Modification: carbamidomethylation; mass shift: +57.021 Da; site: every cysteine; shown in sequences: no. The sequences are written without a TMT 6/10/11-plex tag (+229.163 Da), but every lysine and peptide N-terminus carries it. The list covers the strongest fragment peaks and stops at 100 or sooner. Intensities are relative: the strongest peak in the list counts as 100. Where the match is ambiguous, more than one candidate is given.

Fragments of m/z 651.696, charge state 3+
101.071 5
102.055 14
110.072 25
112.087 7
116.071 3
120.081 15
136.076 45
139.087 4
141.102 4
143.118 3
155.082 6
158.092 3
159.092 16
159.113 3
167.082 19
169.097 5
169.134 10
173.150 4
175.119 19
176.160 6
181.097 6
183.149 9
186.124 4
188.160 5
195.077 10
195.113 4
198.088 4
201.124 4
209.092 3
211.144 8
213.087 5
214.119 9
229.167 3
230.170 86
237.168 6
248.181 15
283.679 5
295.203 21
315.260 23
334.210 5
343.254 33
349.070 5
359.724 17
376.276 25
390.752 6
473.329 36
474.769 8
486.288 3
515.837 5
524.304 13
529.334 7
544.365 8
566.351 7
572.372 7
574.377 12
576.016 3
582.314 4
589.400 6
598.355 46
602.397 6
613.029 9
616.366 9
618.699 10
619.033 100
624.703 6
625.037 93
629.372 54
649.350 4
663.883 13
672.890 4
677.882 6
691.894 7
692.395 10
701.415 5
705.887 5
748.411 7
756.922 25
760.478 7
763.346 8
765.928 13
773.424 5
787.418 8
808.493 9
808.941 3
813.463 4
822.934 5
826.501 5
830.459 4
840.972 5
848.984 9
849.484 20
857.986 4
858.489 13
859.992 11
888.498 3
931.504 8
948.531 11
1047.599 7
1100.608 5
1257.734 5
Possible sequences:
1. IWS(ph)PLVTEEGKR [0.99]
Modified residues: phosphorylation on S3
Chemical formula: C80[13C]8H144N19[15N]2O26P
Backbone bonds with an ion: 8 of 11
Species: Mus musculus
Observed mass: 1952.066 Da
Peak assignments: 102.055 -> E immonium, 112.087 -> R-NH3 immonium, 158.092 -> y1-NH3, 159.092 -> W immonium, 175.119 -> y1, 230.170 -> tag ion, 295.203 -> y3++, 315.260 -> a1, 343.254 -> b1, 359.724 -> y4++, 474.769 -> y6++, 524.304 -> y7++, 529.334 -> b2, 572.372 -> y3-NH3, 589.400 -> y3, 598.355 -> b3-H3PO4, 619.033 -> precursor-H3PO4+++, 629.372 -> y9++, 663.883 -> y10-H3PO4++, 701.415 -> y4-NH3, 756.922 -> y11-H3PO4++, 808.493 -> b5-H3PO4, 830.459 -> y5-NH3, 931.504 -> y6-NH3, 948.531 -> y6, 1047.599 -> y7, 1257.734 -> y9

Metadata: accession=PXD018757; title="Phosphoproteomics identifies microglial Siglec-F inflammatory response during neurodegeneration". The sample under study is from Mus musculus. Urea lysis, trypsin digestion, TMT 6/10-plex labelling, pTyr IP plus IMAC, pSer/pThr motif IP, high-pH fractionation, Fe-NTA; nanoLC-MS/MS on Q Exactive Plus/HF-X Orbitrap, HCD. Experimental condition: method: TMT labelled, phosphopeptide enrichment, LC-MS/MS. The digest was prepared with trypsin. Fragmentation | HCD.